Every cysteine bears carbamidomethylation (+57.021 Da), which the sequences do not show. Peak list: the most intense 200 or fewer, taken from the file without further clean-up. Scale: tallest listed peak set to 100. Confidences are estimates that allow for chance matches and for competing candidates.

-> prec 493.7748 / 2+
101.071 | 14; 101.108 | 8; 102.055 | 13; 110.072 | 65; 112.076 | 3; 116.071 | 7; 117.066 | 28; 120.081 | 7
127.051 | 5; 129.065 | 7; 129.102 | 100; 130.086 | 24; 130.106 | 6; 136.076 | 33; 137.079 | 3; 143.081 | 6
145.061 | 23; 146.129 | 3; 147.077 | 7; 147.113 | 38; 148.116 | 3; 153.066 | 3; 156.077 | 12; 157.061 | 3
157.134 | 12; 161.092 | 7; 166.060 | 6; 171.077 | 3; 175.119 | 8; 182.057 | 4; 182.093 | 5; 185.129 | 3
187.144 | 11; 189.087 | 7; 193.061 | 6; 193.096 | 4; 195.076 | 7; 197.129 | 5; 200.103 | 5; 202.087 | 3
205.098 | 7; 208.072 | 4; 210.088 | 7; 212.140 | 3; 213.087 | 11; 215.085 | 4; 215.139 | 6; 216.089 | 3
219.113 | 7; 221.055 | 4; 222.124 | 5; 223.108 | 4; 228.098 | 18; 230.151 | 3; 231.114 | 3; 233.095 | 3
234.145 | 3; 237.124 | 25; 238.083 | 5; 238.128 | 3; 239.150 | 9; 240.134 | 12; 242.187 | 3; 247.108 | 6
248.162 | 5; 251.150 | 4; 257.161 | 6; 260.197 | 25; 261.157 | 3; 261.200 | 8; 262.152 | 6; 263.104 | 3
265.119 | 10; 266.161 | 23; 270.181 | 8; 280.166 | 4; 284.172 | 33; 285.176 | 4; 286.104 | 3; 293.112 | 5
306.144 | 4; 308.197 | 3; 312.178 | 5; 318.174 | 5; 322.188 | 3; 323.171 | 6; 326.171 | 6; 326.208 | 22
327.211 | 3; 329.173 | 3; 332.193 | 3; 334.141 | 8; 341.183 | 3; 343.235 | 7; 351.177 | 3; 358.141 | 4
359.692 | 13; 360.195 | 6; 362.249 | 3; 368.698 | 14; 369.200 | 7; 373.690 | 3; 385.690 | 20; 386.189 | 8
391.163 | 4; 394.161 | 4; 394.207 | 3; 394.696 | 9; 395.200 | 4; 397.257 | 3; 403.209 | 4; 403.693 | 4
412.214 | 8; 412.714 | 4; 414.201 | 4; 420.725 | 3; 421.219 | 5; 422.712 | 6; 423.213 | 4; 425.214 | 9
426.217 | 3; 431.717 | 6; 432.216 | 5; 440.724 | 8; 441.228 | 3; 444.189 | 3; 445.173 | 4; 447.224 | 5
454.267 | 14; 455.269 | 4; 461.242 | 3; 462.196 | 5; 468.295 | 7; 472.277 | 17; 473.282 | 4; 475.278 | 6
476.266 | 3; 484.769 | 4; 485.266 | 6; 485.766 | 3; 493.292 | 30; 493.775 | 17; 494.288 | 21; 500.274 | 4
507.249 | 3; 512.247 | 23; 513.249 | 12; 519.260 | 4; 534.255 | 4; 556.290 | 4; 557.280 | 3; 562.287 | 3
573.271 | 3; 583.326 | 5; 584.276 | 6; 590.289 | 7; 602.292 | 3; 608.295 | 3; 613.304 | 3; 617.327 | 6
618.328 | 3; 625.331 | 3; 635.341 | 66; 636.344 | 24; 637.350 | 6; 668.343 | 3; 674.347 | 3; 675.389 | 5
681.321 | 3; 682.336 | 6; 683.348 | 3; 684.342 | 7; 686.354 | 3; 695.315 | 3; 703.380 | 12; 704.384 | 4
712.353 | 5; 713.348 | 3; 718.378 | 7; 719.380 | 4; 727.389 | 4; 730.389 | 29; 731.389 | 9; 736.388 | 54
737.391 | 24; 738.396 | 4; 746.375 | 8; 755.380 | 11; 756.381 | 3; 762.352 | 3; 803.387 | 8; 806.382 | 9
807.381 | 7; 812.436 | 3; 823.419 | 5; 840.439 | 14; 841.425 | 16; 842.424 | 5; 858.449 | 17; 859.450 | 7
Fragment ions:
ion	m/z
y1 +K	147.113
y2 +H	284.172
y3 +I	397.257
y4 +A	468.295
y5 +D	583.326
y6 +F	730.389
y7 +Q	858.449
b2 +KQ	257.161
b4 +FD	519.260
b5 +A	590.289
b6 +I	703.380
b7 +H	840.439
b7++	420.725
y1-H2O	129.102
y1-NH3	130.086
y2-H2O	266.161
y7-NH3	841.425
y7-NH3++	421.219
b2-H2O	239.150
b2-NH3	240.134
b5-NH3	573.271
b6-NH3	686.354
b7-NH3	823.419
b7-NH3++	412.214
a1	101.108
a6	675.389
prec-H2O++	484.769
prec-NH3++	485.266
prec++	493.775
int AIH	322.188
int FDA	334.141
int QFD	391.163
int FDAI	447.224
int QFDA	462.196
Imm-Q	101.071
Imm-H	110.072
Imm-F	120.081
y1-H2O iso1	130.106
y1 iso1	148.116
y2 iso1	285.176
b7-NH3++ iso1	412.714
prec-NH3++ iso1	485.766
b6 iso1	704.384
y6 iso1	731.389
y7-NH3 iso1	842.424
y7 iso1	859.450
Best candidate: KQFDAIHK (0.99)
Modified residues: none | Chemical formula: C45H71N13O12 | Monoisotopic mass: 985.5345 Da | Intensity explained: 33% | Cleavages seen: 7 of 7 | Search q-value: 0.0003 | Source protein: Pyruvate dehydrogenase E1 component subunit alpha (pdhA, Q1RS58) | Measured neutral mass: 985.535 Da | Residues the ladder does not order: none

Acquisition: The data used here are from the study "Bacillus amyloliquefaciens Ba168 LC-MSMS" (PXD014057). In terms of species, the sample is from Bacillus amyloliquefaciens. Conditions of this sample: strain: Ba168 (CGMCC 6462); material: culture supernatant proteins; medium: inorganic nitrogen medium (glucose, ammonium sulfate); time: 72 h; extract: ammonium sulfate precipitate, tryptic digest. The digest was prepared with trypsin. Acquired on Q Exactive.